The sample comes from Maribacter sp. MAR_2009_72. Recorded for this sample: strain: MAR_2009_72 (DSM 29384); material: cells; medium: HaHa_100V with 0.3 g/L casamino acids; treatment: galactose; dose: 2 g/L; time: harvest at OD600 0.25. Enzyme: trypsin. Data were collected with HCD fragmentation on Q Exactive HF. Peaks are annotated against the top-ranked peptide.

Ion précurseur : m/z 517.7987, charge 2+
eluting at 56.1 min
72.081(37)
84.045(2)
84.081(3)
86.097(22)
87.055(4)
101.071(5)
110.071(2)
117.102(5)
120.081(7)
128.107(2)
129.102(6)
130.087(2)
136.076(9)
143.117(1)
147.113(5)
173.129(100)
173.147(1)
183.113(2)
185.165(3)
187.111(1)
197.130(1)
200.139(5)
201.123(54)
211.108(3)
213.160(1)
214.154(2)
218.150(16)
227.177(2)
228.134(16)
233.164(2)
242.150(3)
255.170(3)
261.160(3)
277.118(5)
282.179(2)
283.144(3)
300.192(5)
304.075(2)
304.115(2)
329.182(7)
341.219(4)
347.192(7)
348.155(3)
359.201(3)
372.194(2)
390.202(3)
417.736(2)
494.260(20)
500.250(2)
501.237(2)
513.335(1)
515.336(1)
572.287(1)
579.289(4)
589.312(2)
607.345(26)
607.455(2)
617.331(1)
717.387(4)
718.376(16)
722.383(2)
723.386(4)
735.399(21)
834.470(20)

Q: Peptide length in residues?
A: 9 amino acid residues.

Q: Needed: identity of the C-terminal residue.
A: Lysine (K).

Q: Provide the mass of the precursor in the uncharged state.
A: Subtract 1.00728 from the m/z and multiply the result by 2: 1033.583 Da.

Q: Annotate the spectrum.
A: 147.113 (y1), 218.150 (y2), 347.192 (y3), 494.260 (y4), 607.345 (y5), 735.399 (y6), 834.470 (y7), 417.736 (y7++), 201.123 (b2), 300.192 (b3), 129.102 (y1-H2O), 130.087 (y1-NH3), 200.139 (y2-H2O), 329.182 (y3-H2O), 717.387 (y6-H2O), 718.376 (y6-NH3), 359.201 (y6-H2O++), 183.113 (b2-H2O), 282.179 (b3-H2O), 173.129 (a2), 185.165 (int(LV-CO)), 213.160 (int(LV)), 214.154 (int(QI-CO)), 228.134 (int(VQ)), 233.164 (int(IF-CO)), 242.150 (int(QI)), 261.160 (int(IF)), 277.118 (int(FE)), 341.219 (int(LVQ)), 348.155 (int(FEA)), 372.194 (int(IFE-H2O)), 390.202 (int(IFE)), 72.081 (V immonium), 84.045 (E-H2O immonium), 84.081 (K-NH3 immonium), 86.097 (L/I immonium), 101.071 (Q immonium), 120.081 (F immonium)

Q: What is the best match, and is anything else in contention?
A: SLVQIFEAK
Estimated probability: 99%

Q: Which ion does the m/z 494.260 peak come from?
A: For m/z 494.260, the assignment is y4: the last 4 residues (FEAK), charge 1+.